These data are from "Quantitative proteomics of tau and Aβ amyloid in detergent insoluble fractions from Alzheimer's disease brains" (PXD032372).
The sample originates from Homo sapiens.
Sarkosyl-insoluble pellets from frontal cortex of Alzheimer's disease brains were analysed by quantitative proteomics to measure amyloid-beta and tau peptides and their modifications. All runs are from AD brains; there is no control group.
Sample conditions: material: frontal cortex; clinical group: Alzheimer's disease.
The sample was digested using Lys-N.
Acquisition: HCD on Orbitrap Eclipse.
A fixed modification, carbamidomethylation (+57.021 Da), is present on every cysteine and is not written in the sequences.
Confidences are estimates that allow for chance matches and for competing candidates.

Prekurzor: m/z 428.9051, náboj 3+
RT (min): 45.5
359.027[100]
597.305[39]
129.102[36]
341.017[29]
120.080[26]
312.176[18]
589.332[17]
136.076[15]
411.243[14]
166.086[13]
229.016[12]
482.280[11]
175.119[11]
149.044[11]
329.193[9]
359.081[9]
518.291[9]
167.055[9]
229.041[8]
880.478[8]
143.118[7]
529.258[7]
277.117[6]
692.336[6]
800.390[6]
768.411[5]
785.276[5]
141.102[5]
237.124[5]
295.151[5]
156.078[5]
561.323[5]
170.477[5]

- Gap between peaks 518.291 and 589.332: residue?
  The spacing of 71.041 matches alanine (A), whose residue mass is 71.037.

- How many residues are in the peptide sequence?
  Residue count: 11.

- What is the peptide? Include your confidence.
  KFELAVDAVHR
Confidence in the match: very high, 99%

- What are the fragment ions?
  m/z 175.12: y1
m/z 312.18: y2
m/z 411.24: y3
m/z 482.28: y4
m/z 597.31: y5
m/z 518.29: b4
m/z 589.33: b5
m/z 295.15: y2-17
m/z 120.08: imm(F)

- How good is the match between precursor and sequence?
  A theoretical m/z of 428.9068 puts the error at -4.0 ppm.